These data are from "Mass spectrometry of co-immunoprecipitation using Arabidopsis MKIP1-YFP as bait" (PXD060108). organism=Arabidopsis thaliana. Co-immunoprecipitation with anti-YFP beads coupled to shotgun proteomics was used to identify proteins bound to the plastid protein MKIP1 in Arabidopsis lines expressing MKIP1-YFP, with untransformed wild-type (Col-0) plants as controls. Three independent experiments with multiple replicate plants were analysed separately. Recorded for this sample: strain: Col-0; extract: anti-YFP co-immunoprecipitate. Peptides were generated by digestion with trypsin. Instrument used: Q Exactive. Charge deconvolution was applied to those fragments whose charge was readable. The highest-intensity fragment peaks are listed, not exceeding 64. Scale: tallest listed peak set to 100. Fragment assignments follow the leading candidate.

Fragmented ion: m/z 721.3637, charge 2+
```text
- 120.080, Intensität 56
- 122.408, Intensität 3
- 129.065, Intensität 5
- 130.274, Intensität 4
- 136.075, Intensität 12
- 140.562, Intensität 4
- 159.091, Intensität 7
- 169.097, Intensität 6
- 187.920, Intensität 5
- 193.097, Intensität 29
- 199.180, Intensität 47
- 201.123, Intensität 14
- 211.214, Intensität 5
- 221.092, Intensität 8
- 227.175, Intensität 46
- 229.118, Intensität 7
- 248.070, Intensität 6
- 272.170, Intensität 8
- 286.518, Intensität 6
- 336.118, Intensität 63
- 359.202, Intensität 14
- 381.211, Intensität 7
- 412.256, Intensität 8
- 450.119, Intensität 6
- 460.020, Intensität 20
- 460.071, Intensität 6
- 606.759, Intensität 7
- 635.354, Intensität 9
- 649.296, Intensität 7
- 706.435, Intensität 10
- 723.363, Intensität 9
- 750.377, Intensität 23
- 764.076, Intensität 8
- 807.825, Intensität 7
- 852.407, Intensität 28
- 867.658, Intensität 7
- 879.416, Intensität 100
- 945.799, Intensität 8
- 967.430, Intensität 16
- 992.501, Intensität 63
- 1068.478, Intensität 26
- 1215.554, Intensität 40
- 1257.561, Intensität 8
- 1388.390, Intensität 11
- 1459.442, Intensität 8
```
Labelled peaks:
  120.080 imm F
  199.180 a2
  227.175 b2
  1215.554 y10
  852.407 y7
  1068.478 y9
  967.430 y8
  723.363 y6
  381.211 y3
Suggested sequence: LLFTDEINDSFK
Reliability: 99%
Modifications: none | Calculated monoisotopic mass: 1440.7137 Da | Precursor error: -0.6 ppm | Bonds covered: 6 of 11 | Order taken from the database: I7-D9, S10-K12